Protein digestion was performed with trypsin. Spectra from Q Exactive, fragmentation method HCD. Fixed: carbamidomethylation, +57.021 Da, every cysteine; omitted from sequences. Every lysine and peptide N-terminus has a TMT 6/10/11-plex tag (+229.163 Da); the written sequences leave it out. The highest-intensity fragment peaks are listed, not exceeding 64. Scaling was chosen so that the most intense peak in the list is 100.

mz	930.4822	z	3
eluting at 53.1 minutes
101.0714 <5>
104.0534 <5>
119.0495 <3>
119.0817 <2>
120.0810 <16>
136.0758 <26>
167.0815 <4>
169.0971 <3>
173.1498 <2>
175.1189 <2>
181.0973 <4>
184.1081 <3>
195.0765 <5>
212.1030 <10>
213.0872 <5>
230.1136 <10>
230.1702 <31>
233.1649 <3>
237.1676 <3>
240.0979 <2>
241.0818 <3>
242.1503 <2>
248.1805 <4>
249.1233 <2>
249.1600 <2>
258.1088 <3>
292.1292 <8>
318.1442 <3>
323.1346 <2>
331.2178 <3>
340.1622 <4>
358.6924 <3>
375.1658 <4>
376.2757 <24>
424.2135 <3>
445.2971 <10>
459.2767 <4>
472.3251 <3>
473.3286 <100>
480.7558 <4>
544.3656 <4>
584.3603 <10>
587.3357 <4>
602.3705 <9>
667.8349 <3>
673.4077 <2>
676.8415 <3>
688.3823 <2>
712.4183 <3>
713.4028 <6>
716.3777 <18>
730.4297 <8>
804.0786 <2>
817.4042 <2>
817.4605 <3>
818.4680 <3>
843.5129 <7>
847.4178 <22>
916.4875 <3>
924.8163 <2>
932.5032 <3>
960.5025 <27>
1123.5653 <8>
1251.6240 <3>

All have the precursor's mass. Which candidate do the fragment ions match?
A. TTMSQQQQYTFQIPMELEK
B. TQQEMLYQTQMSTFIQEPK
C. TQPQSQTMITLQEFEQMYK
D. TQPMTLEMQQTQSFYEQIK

Answer: B
Matches (b and y ions) = 2 for A, 14 for B, 3 for C and 3 for D.

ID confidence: 0.99
Fragment annotation: Imm-Q 101.07, Imm-M 104.05, Imm-F 120.08, Imm-Y 136.08, internal QT-H2O 212.10, internal QT 230.11, tag ion 230.17, y2²⁺ 237.17, internal QE-H2O 240.10, internal IQ 242.15, internal TF 249.12, internal QE 258.11, internal YQ 292.13, b1 331.22, y1 376.28, b2 459.28, y2 473.33, y3-H2O 584.36, b3 587.34, y3 602.37, a4 688.38, y4-H2O 712.42, y4-NH3 713.40, b4 716.38, y4 730.43, y5 843.51, b5 847.42, a6 932.50, b6 960.50, b7 1123.57, b8 1251.62